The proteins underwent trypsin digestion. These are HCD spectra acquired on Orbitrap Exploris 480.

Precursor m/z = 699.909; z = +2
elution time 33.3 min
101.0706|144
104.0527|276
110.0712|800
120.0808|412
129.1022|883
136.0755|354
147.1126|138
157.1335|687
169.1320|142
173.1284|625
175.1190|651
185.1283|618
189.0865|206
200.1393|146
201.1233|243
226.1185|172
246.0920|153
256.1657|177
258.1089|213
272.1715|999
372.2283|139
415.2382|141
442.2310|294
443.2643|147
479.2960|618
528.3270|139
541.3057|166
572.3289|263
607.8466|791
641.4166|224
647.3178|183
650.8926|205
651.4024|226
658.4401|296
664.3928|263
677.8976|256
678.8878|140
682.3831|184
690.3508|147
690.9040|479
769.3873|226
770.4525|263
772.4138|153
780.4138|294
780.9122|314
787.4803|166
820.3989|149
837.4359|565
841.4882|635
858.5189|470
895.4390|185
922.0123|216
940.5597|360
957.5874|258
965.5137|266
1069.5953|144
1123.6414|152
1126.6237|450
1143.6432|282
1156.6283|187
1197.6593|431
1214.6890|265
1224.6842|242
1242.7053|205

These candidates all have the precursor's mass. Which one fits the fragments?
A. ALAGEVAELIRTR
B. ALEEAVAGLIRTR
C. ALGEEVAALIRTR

A. The b and y ions that match come to 17 for A, 8 for B and 8 for C.

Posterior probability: 99%
Peak assignments: 607.8466 = y11^2; 157.1335 = a2; 175.1190 = y1; 841.4882 = y7-NH3; 185.1283 = b2; 479.2960 = y8^2; 690.9040 = precursor-H2O^2; 858.5189 = y7; 1126.6237 = y10-NH3; 1197.6593 = y11-NH3; 940.5597 = y8-NH3; 658.4401 = y5; 442.2310 = b5; 1143.6432 = y10; 1214.6890 = y11; 664.3928 = y12^2; 572.3289 = y10^2; 770.4525 = y6-NH3; 957.5874 = y8; 1224.6842 = b12; 641.4166 = y5-NH3; 258.1089 = AGE internal; 256.1657 = b3; 541.3057 = b6; 787.4803 = y6; 1123.6414 = b11; 1069.5953 = y9-NH3; 415.2382 = y3-NH3; 528.3270 = y4-NH3